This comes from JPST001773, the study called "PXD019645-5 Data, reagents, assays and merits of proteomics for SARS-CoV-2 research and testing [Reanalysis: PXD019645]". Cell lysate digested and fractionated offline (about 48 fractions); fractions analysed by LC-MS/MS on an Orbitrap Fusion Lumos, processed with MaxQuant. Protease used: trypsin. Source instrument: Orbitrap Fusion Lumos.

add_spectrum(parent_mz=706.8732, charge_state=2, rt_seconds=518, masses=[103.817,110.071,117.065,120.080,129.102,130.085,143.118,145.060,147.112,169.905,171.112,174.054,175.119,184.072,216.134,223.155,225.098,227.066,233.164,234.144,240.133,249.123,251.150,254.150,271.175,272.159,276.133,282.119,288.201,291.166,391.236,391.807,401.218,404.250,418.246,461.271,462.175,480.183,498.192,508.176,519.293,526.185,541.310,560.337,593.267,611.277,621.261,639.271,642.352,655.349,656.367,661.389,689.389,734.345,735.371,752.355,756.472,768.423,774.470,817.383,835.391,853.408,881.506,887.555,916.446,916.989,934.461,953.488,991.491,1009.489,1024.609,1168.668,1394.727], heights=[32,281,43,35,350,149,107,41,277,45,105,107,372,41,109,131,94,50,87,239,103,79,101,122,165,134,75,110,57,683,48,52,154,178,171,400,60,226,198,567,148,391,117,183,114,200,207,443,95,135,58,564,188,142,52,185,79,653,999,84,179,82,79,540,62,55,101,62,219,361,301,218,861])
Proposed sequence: EDGSHILTVGIGSK
Posterior probability: 99%
Modified residues: none | Formula: C60H101N17O22 | Precursor mass error: +0.8 ppm | Share of listed intensity explained: 66% | Observed mass: 1411.732 Da | Residues the ladder does not order: G3-S4
Peaks accounted for:
110.071,Imm-H
117.065,internal GS-CO
129.102,y1-H2O
130.085,y1-NH3
143.118,internal GI-CO
145.060,internal GS
147.112,y1
171.112,internal GI
216.134,y2-H2O
223.155,internal HI-CO
225.098,internal SH
227.066,b2-H2O
234.144,y2
251.150,internal HI
282.119,internal GSH
291.166,y3
404.250,y4
461.271,y5
498.192,a5
508.176,b5-H2O
526.185,b5
560.337,y6
611.277,a6
621.261,b6-H2O
639.271,b6
642.352,y13^2+
661.389,y7
734.345,b7-H2O
752.355,b7
774.470,y8
835.391,b8-H2O
853.408,b8
887.555,y9
934.461,b9-H2O
991.491,b10-H2O
1009.489,b10
1024.609,y10
1168.668,y12